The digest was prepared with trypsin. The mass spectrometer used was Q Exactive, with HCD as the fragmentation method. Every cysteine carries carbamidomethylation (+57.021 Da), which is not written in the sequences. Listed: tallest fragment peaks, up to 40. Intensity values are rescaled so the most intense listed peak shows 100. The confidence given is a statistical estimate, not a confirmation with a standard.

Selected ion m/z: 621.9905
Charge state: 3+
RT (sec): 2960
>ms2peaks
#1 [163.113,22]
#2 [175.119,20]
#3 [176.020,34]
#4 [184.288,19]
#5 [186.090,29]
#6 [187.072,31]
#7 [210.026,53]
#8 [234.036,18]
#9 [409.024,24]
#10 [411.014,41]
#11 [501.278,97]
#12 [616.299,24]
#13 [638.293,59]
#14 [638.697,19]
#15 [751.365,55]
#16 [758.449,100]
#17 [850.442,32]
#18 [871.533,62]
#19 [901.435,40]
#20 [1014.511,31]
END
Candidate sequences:
- DHASVQLVIADVDPATGR (good)
Chemical formula: C79H130N24O28
Theoretical neutral mass: 1862.9486 Da
Mass error: +0.6 ppm
Matched intensity: 48%
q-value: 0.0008
Observed mass: 1862.950 Da
Fragment matches: 175.119 [y1], 187.072 [internal-AD], 501.278 [y5], 616.299 [y6], 638.293 [b6], 751.365 [b7], 850.442 [b8], 901.435 [y9], 1014.511 [y10]